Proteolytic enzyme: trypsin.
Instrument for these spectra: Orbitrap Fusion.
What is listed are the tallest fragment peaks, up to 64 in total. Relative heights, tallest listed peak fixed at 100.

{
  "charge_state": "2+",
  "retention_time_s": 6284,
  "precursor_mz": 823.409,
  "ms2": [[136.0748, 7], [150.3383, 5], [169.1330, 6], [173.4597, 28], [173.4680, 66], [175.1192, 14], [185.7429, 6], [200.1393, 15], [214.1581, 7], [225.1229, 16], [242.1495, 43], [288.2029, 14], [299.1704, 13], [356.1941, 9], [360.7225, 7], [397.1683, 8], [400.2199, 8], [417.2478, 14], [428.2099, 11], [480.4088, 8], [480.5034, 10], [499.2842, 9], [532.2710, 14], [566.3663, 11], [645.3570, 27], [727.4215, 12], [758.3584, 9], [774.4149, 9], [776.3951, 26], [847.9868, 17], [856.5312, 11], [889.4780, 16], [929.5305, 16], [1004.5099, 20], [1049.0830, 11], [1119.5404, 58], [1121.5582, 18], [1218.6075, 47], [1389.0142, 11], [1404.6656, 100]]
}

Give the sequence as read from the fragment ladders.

The 2+ precursor ion, m/z 823.409, has neutral mass 1644.803 Da.

y series, read from the C-terminus, starting from water plus a proton (19.018):
y1 175.1192: +156.1014 = R
y3 417.2478: +242.1286 = a gap, perhaps E + L/I, or K + N
y4 532.2710: +115.0232 = D
y5 645.3570: +113.0860 = L/I
y6 776.3951: +131.0381 = M
y7 889.4780: +113.0829 = L/I
y8 1004.5099: +115.0319 = D
y9 1119.5404: +115.0305 = D
y10 1218.6075: +99.0671 = V
y12 1404.6656: +186.0581 = a gap, perhaps A + D, or E + G
Step from the final y ion to the whole peptide (MH+): 241.15 = a gap, perhaps L/I + Q

Series: b; read from: N-terminus; start: a proton (1.007):
b2 242.1495: +241.1422 = a gap, perhaps L/I + Q
b3 299.1704: +57.0209 = G
b4 428.2099: +129.0395 = E

Result: {241.1422}GEVDDLMLD{242.1286}R, incomplete where a mass is shown. L is written for L/I.

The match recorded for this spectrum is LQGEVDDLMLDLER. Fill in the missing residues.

LQ accounts for the 241.1422 gap (calc. 241.143).
LE accounts for the 242.1286 gap (calc. 242.127).
Total: 1644.803 Da calculated, 1644.803 Da from the precursor.

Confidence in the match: 0.99
Ions assigned:
- 175.1192: y1
- 417.2478: y3
- 532.2710: y4
- 645.3570: y5
- 776.3951: y6
- 889.4780: y7
- 1004.5099: y8
- 1119.5404: y9
- 1218.6075: y10
- 1404.6656: y12
- 242.1495: b2
- 299.1704: b3
- 428.2099: b4
- 400.2199: y3-NH3
- 758.3584: y13-NH3²⁺
- 225.1229: b2-NH3
- 214.1581: a2